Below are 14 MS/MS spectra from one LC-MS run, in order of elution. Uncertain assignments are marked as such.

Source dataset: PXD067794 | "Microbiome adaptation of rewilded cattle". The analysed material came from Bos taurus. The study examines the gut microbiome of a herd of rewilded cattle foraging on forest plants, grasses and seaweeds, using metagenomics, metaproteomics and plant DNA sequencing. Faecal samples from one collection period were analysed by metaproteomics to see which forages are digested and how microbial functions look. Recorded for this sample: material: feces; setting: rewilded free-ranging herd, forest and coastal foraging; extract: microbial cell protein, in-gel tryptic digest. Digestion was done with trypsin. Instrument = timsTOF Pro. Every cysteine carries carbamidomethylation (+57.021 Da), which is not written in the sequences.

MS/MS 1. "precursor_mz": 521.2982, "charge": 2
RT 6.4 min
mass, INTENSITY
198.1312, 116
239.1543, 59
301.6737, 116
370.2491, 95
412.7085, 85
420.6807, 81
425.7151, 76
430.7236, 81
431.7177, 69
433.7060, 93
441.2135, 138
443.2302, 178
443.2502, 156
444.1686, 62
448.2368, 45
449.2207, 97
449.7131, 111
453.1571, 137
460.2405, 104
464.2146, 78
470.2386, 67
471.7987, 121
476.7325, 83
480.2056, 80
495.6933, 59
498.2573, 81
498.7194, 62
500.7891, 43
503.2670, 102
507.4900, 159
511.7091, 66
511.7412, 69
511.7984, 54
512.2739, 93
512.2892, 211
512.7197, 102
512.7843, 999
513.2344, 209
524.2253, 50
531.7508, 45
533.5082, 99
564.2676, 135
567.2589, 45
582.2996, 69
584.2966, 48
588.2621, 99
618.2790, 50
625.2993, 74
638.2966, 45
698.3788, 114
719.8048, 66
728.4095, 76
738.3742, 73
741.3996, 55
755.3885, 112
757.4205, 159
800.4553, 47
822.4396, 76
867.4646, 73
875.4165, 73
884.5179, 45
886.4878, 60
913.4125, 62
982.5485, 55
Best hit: RQGQNAVIR, probability 80%
Ions assigned: 757.4205: y7, 443.2502: y8^2, 470.2386: b4, 867.4646: b8, 567.2589: b5-NH3, 638.2966: b6-NH3, 512.2892: precursor-H2O^2, 512.7843: precursor-NH3^2

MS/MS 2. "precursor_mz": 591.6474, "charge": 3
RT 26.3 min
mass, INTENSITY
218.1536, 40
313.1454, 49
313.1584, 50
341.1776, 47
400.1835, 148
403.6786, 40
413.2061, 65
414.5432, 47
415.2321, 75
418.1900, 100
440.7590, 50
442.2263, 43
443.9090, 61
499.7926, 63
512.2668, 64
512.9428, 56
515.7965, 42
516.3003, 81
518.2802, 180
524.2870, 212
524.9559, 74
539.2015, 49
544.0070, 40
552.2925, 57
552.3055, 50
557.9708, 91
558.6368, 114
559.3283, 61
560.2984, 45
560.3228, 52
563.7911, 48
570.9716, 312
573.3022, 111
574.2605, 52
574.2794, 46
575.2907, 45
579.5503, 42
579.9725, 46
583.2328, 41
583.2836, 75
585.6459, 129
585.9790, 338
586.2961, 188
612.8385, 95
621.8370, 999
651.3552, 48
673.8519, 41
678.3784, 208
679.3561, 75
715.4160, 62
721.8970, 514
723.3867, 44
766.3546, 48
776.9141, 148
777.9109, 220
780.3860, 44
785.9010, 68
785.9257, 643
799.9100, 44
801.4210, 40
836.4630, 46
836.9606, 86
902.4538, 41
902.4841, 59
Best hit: TTQSIPDKTELNQVAK, probability 99%
Molecular formula: C75H129N21O28
Ions assigned: 218.1536: y2, 559.3283: y5, 902.4841: y8, 515.7965: y9^2, 573.3022: y10^2, 621.8370: y11^2, 678.3784: y12^2, 721.8970: y13^2, 785.9257: y14^2, 524.2870: y14^3, 836.4630: y15^2, 557.9708: y15^3, 418.1900: b4, 612.8385: y11-H2O^2, 776.9141: y14-H2O^2, 313.1454: b3-H2O, 400.1835: b4-H2O, 585.6459: precursor-H2O^3, 585.9790: precursor-NH3^3, 442.2263: PDKT internal, 836.9606: y15^2 M+1

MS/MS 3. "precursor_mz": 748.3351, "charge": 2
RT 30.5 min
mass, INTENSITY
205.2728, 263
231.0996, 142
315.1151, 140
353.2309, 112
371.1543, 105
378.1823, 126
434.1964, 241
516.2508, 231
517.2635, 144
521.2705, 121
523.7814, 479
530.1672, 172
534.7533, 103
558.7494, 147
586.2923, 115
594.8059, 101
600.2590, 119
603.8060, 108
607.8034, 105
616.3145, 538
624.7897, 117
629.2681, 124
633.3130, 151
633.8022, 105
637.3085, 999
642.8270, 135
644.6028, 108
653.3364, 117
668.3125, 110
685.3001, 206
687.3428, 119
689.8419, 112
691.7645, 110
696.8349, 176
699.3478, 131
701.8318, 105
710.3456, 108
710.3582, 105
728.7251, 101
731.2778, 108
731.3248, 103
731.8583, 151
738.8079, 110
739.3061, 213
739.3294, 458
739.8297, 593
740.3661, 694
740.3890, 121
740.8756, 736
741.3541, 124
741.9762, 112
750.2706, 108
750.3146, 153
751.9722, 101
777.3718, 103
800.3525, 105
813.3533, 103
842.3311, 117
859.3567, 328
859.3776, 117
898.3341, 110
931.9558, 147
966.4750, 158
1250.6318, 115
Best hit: CPGSQETVPW[+15.9949]YR, probability 20% or CPGSQETVP[+15.9949]WYR, probability 5%
Ions assigned, taking the likeliest candidate: 637.3085: y4, 966.4750: y7, 668.3125: y11^2, 315.1151: b3, 859.3567: b8, 842.3311: b8-NH3, 739.3294: precursor-H2O^2, 739.8297: precursor-NH3^2, 600.2590: PGSQET internal

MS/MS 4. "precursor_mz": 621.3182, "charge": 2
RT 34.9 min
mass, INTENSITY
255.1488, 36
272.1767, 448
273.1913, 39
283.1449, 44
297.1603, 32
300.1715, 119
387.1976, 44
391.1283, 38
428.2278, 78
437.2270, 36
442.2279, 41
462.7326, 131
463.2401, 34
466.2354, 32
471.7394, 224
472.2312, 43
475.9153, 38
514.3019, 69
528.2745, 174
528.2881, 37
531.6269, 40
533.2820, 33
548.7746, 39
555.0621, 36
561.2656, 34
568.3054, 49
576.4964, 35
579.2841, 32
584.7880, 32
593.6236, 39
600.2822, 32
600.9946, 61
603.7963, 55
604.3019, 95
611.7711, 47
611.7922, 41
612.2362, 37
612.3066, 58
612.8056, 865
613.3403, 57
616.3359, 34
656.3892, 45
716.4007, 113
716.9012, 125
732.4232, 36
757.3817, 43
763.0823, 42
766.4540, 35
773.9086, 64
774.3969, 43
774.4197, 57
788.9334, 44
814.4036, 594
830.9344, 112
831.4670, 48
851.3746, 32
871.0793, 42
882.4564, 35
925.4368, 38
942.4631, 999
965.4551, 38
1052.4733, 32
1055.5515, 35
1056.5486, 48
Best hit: WLQGN[+0.9840]QELPR, probability 65% or WLQGNQ[+0.9840]ELPR, probability 35%
Ions assigned, taking the likeliest candidate: 272.1767: y2, 514.3019: y4, 757.3817: y6, 814.4036: y7, 942.4631: y8, 471.7394: y8^2, 1055.5515: y9, 528.2745: y9^2, 300.1715: b2, 428.2278: b3, 600.2822: b5, 255.1488: y2-NH3, 925.4368: y8-NH3, 462.7326: y8-H2O^2, 612.3066: precursor-H2O^2, 612.8056: precursor-NH3^2

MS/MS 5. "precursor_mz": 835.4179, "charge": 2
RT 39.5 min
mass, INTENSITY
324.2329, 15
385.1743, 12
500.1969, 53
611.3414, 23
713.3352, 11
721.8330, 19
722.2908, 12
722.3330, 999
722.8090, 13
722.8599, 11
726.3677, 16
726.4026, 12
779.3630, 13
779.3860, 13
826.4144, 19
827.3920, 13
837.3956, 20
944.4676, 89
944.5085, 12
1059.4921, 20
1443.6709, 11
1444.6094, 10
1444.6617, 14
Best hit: IIPSAEDPSQ[+0.9840]DIVER, probability 75%
Ions assigned: 944.4676: y8, 1059.4921: y9, 1443.6709: y13, 722.3330: y13^2, 324.2329: b3, 611.3414: b6, 726.3677: b7, 713.3352: y13-H2O^2, 826.4144: precursor-H2O^2, 385.1743: PSAE internal, 500.1969: PSAED internal, 1444.6617: y13 M+1

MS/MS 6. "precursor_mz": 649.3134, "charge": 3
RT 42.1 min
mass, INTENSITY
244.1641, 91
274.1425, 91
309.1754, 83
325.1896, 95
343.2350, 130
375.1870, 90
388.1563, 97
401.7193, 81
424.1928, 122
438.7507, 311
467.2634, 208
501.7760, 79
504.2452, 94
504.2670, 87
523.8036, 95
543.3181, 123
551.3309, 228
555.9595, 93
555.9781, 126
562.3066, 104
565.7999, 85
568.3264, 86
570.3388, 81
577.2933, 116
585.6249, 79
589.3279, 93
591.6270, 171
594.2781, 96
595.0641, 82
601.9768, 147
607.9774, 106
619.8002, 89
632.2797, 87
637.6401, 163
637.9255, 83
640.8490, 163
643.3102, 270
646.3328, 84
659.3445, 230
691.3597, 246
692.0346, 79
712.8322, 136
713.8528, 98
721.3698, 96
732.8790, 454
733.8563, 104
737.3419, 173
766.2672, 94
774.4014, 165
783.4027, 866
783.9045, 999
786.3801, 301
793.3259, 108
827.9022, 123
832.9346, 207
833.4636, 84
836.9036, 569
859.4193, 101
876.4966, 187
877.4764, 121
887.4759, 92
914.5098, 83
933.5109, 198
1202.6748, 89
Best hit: unidentified

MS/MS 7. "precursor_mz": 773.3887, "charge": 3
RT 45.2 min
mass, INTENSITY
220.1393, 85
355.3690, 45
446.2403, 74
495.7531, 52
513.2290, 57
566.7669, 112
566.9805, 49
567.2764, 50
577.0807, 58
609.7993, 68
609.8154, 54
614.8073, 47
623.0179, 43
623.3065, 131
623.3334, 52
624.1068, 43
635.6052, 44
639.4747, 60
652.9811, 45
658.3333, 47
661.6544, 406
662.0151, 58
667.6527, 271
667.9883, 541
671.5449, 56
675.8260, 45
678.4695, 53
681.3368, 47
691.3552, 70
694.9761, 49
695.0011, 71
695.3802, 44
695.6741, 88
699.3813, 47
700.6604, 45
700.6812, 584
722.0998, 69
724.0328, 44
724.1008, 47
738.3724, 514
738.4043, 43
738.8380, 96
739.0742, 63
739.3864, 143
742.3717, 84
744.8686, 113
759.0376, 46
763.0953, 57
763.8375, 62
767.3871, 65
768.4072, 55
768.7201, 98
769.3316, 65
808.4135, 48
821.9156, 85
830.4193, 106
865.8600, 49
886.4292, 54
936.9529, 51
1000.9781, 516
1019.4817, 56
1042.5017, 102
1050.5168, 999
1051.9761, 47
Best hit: ADKQEAVFENLDKPGETQVIS, probability 90%
Molecular formula: C100H160N26O37
Ions assigned: 830.4193: y8, 742.3717: b7, 566.7669: b10^2, 623.3065: b11^2, 744.8686: b13^2, 821.9156: b15^2, 886.4292: b16^2, 936.9529: b17^2, 1000.9781: b18^2, 1050.5168: b19^2, 658.3333: y6-H2O, 767.3871: precursor-H2O^3, 513.2290: PGETQ internal

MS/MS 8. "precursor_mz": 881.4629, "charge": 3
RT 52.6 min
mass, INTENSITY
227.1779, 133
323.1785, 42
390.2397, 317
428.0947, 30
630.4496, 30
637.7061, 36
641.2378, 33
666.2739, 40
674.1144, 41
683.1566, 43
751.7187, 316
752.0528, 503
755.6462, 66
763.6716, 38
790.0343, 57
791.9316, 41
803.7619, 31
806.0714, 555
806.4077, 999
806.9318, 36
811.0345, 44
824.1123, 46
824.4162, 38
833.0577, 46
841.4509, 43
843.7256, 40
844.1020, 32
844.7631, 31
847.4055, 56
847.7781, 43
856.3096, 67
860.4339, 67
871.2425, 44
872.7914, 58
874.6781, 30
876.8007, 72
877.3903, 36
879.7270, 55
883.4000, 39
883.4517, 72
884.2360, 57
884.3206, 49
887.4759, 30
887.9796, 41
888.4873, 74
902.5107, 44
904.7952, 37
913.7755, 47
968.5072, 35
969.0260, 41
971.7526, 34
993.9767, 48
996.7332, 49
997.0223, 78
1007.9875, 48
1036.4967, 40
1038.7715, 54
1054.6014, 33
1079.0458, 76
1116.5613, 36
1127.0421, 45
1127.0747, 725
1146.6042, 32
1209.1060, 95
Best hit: LLYPYGYTTQSIPDKTELNQVAK, probability 55%
Ions assigned: 902.5107: y8, 968.5072: y17^2, 997.0223: y18^2, 1127.0747: y20^2, 751.7187: y20^3, 806.0714: y21^3, 227.1779: b2, 390.2397: b3, 752.0528: y20^3 M+1, 806.4077: y21^3 M+1

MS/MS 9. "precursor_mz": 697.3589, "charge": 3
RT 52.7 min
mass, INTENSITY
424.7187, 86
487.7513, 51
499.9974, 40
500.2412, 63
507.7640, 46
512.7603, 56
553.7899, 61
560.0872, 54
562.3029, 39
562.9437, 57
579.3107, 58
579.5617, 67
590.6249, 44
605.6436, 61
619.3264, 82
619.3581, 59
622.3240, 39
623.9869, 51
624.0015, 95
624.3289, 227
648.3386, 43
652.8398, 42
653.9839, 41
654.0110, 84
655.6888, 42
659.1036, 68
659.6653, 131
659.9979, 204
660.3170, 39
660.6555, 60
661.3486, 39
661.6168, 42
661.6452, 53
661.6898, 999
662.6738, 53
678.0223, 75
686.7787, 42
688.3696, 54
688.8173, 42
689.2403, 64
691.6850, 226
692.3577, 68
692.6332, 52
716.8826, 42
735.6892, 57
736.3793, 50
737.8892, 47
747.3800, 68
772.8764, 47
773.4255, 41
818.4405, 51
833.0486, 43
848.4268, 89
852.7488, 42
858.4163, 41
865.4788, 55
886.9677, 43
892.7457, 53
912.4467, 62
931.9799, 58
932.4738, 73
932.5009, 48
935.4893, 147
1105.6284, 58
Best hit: IP[+15.9949]CSALLKDDITQAVACAK, probability 40%
Ions assigned: 619.3264: y6, 747.3800: y7, 848.4268: y8, 424.7187: y8^2, 716.8826: y13^2, 773.4255: y14^2, 932.4738: y17^2, 659.6653: y18^3, 507.7640: b9^2, 736.3793: b13^2, 691.6850: precursor-NH3^3, 659.9979: y18^3 M+1

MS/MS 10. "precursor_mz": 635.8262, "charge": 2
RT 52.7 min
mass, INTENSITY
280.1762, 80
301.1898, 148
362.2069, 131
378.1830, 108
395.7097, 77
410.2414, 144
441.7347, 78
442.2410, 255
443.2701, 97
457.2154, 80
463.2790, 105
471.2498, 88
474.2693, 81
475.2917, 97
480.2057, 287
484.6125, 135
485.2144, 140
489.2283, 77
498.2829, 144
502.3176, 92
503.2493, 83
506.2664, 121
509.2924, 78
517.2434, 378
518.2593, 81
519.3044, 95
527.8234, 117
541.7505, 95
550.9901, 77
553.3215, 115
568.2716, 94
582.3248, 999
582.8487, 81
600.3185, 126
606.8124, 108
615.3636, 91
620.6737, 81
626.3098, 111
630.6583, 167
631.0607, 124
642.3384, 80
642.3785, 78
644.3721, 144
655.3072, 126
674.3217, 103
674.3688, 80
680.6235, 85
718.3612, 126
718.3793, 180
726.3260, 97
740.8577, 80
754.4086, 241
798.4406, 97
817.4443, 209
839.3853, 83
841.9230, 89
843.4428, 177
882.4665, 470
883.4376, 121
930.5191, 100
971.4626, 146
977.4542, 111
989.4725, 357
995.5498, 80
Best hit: APIPDLFP[+15.9949]PCK, probability 15% or APIPDLFPP[+15.9949]CK, probability 15%
Ions assigned, taking the likeliest candidate: 517.2434: y4, 989.4725: y8, 600.3185: y10^2, 754.4086: b7, 971.4626: y8-H2O

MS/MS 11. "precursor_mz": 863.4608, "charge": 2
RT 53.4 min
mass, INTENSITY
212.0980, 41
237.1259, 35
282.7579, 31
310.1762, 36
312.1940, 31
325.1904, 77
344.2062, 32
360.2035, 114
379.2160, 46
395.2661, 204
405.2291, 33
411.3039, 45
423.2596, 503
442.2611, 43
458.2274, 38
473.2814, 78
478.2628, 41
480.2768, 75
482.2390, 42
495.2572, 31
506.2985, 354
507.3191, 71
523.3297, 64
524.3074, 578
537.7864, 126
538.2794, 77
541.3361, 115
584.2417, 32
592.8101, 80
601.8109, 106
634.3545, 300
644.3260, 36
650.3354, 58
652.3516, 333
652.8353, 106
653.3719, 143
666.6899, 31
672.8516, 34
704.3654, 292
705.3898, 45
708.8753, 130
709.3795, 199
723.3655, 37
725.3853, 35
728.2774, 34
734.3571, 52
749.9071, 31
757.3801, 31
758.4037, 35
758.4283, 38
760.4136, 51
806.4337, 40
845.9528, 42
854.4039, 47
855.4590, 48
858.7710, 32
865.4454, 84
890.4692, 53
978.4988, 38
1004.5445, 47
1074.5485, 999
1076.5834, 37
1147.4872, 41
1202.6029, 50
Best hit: no reliable match

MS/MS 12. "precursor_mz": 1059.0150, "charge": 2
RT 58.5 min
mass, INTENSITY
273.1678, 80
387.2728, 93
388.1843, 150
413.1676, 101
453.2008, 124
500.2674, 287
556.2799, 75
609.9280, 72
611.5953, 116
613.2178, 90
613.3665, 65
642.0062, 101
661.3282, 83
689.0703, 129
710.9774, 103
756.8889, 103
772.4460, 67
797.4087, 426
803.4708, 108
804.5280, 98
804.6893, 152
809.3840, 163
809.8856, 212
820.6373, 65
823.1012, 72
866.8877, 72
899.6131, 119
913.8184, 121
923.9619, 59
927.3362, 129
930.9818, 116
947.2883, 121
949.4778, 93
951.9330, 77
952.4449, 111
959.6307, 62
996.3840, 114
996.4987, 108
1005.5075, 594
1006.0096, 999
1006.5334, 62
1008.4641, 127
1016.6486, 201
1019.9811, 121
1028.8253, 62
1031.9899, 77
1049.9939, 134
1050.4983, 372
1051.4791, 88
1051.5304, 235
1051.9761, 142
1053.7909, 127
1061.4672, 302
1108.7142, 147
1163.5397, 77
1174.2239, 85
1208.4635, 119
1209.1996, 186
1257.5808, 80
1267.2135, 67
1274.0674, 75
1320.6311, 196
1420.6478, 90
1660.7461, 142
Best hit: ITGLDPAEP[+15.9949]CFEGTPELVR, probability 35%
Ions assigned: 387.2728: y3, 613.3665: y5, 1320.6311: y11, 809.3840: y14^2, 866.8877: y15^2, 951.9330: y17^2, 500.2674: b5, 797.4087: b8, 1049.9939: precursor-H2O^2, 1050.4983: precursor-NH3^2, 413.1676: DPAE internal, 809.8856: y14^2 M+1

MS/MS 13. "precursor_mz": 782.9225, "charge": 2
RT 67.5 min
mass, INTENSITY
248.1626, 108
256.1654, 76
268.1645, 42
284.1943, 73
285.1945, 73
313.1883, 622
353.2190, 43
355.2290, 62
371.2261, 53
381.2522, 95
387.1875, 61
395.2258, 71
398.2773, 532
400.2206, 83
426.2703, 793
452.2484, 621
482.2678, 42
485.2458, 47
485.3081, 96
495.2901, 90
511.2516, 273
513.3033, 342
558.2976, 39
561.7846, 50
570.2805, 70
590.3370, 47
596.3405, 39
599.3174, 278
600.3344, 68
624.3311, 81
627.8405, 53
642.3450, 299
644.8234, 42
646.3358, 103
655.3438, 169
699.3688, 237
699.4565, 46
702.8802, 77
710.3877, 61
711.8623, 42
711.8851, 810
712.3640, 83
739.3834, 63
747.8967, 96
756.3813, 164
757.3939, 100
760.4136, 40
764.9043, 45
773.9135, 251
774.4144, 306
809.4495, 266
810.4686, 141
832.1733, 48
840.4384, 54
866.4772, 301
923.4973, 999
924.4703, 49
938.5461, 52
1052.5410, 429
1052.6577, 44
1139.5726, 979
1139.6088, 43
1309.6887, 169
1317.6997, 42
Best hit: APRM[+15.9949]VLAAAGGLEHR, probability 25% or APRMVLAAAGGLEH[+15.9949]R, probability 10% or LPGSPRQAQATGAGPR picked at isotope +1, probability 5%
Ions assigned, taking the likeliest candidate: 739.3834: y7, 809.4495: b8-NH3, 773.9135: precursor-H2O^2, 774.4144: precursor-NH3^2

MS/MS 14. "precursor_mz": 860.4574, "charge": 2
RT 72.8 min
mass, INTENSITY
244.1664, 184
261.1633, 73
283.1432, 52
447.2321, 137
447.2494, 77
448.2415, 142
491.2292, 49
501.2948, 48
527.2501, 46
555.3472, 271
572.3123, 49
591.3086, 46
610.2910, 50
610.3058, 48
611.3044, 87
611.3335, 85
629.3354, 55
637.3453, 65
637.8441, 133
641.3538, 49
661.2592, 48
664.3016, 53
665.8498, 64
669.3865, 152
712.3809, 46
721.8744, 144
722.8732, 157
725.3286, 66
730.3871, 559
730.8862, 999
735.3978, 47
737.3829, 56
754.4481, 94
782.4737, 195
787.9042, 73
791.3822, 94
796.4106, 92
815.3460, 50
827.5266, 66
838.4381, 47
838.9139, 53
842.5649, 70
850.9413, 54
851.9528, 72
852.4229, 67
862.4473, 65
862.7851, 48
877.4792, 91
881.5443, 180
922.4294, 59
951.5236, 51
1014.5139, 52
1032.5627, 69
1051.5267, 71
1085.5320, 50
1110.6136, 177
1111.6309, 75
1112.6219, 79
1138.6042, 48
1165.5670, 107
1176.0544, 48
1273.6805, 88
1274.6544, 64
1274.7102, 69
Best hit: FLWYN[+0.9840]NVINPTLPK, probability 80% or FLWYNN[+0.9840]VINPTLPK, probability 15%
Ions assigned, taking the likeliest candidate: 244.1664: y2, 555.3472: y5, 669.3865: y6, 782.4737: y7, 881.5443: y8, 1110.6136: y10, 1273.6805: y11, 637.3453: y11^2, 730.3871: y12^2, 261.1633: b2, 447.2321: b3, 610.3058: b4, 725.3286: b5, 1051.5267: b8, 1165.5670: b9, 721.8744: y12-NH3^2, 851.9528: precursor-NH3^2